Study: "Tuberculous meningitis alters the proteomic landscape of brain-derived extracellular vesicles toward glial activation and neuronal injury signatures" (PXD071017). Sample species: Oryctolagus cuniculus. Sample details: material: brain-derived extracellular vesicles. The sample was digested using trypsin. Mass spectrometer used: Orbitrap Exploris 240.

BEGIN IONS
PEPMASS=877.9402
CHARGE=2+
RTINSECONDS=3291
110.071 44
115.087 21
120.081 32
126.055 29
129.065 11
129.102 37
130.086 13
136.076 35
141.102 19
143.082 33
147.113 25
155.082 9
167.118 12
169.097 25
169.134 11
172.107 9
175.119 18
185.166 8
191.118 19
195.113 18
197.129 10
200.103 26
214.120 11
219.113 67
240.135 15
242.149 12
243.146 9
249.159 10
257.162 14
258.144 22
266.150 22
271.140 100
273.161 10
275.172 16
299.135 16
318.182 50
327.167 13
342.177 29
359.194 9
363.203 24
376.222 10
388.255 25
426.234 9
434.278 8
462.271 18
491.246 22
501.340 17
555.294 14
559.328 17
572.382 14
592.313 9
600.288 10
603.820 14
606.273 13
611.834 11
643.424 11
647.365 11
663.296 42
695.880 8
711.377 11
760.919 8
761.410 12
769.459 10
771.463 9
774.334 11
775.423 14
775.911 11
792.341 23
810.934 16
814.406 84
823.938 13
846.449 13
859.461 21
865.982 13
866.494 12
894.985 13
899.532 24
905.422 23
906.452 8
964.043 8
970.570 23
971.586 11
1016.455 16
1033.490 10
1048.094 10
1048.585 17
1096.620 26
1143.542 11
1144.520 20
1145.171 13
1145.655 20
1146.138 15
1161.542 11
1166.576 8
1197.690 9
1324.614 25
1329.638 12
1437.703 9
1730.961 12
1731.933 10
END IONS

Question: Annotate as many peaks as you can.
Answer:
147.113,y1
376.222,y3
491.246,y4
606.273,y5
663.296,y6
792.341,y7
905.422,y8
1033.490,y9
1161.542,y10
1324.614,y11
219.113,b2
318.182,b3
129.102,y1-H2O
130.086,y1-NH3
359.194,y3-NH3
774.334,y7-H2O
1016.455,y9-NH3
1144.520,y10-NH3
191.118,a2
120.081,imm. F
136.076,imm. Y

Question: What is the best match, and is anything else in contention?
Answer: FAVLYQQLEGN[Deamidated]DQTK
Assignment confidence: 85%
Next best: FAVLYQQLEGN[Deamidated]DTQK, 5%
These differ by one swap of neighbours.

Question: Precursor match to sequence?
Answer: m/z calculated: 877.9334. Resulting error: +7.7 ppm.

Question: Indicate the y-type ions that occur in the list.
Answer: y1, y3, y4, y5, y6, y7, y8, y9, y10 and y11.

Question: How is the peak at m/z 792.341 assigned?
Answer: The annotation at m/z 792.341 is y7, which stands for the last 7 residues (EGNDQTK), charge 1+.